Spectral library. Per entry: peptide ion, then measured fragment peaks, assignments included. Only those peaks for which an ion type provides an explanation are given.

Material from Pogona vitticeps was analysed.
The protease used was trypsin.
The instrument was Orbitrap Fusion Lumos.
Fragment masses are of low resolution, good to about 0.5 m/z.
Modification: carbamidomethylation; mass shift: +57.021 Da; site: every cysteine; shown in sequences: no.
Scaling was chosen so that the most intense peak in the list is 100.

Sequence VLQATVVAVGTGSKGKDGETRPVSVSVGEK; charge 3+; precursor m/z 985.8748
341.3 11 b3
782.5 11 b8
872.8 18 y27^3
901.6 9 y9
915.6 43 y28^3
959.4 20 y19^2
1009.8 16 y20^2
1038.4 69 y21^2
1087.9 45 y22^2
1123.4 82 y23^2
1158.8 11 y11
1172.9 100 y24^2
1222.5 43 y25^2
1273.0 50 y26^2
1308.5 56 y27^2
1344.8 21 y13
1372.6 27 y28^2
1405.4 10 b29^2
Chance of being right: 99%